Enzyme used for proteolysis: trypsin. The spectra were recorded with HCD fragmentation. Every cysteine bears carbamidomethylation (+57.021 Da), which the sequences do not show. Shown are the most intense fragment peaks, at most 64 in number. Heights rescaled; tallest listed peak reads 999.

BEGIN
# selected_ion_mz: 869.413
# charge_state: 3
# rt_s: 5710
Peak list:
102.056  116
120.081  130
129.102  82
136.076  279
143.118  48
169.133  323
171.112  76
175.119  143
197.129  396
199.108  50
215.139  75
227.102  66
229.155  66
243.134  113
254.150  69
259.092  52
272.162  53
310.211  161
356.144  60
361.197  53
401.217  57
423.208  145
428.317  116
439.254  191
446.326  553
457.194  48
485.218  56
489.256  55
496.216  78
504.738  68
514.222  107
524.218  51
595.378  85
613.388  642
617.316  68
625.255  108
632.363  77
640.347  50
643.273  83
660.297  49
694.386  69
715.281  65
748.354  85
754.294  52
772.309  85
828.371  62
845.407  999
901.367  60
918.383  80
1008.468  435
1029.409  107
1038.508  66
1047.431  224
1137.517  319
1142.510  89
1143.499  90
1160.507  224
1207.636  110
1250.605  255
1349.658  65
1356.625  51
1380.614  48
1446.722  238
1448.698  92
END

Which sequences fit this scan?
QFGPTEEEEIPVLEYPMQQWR (99%)

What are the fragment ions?
102.056 -> imm(E); 120.081 -> imm(F); 136.076 -> imm(Y); 169.133 -> internal PV-28; 171.112 -> internal PT-28; 175.119 -> y_1; 197.129 -> internal PV; 199.108 -> internal PT; 215.139 -> internal EI-28; 243.134 -> internal EI; 259.092 -> internal EE; 310.211 -> internal IPV; 361.197 -> y_2; 423.208 -> y_6(2+); 439.254 -> internal EIPV; 457.194 -> internal PTEE; 485.218 -> internal PMQQ; 489.256 -> y_3; 504.738 -> y_7(2+); 514.222 -> b_5-17; 617.316 -> y_4; 643.273 -> b_6-17; 660.297 -> b_6; 715.281 -> internal PTEEEE; 748.354 -> y_5; 772.309 -> b_7-17; 828.371 -> y_6-17; 845.407 -> y_6; 901.367 -> b_8-17; 918.383 -> b_8; 1008.468 -> y_7; 1029.409 -> b_9-18; 1047.431 -> b_9; 1137.517 -> y_8; 1142.510 -> b_10-18; 1143.499 -> b_10-17; 1160.507 -> b_10; 1250.605 -> y_9; 1349.658 -> y_10; 1356.625 -> b_12; 1446.722 -> y_11

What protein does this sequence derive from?
Peroxisomal acyl-coenzyme A oxidase 3 (ACOX3, O15254), residues 335 to 355.

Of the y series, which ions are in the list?
y1, y2, y3, y4, y5, y6, y7, y8, y9, y10 and y11.

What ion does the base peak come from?
The ion observed at m/z 845.407 is y_6. It represents the last 6 residues (PMQQWR), charge 1+.